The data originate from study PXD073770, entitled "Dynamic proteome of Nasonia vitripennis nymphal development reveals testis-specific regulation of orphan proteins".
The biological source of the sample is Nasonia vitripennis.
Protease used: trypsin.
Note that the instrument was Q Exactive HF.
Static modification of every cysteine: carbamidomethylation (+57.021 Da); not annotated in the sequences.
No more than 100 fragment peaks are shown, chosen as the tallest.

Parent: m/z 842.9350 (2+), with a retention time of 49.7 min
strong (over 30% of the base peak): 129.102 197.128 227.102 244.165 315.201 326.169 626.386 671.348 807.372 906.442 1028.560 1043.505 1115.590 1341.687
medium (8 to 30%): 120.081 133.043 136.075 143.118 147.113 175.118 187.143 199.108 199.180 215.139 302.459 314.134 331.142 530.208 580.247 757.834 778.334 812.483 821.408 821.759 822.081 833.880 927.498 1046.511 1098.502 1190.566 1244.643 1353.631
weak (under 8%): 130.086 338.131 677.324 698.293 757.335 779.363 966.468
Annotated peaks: 147.113 (y1 +K), 244.165 (y2 +P), 315.201 (y3 +A), 626.386 (y6 +PTI), 812.483 (y8 +SV), 1028.560 (y10 +TD), 1115.590 (y11 +S), 1244.643 (y12 +E), 1341.687 (y13 +P), 671.348 (y13 2+), 215.139 (b2 +LT), 129.102 (y1-H2O), 130.086 (y1-NH3), 197.128 (b2-H2O), 326.169 (b3-H2O), 187.143 (a2), 199.108 (PT internal), 227.102 (EP internal), 314.134 (PES internal), 530.208 (PESTD internal)
Peptide: LTEPESTDSVPTIAPK [99%]
Calculated mass: 1683.8567 Da | Mass error: -0.7 ppm | Intensity explained: 62% | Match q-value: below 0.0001 | Protein: Uncharacterized protein (100123908, A0A7M7QZR4) | Position in protein: 414-429 | Organism: Nasonia vitripennis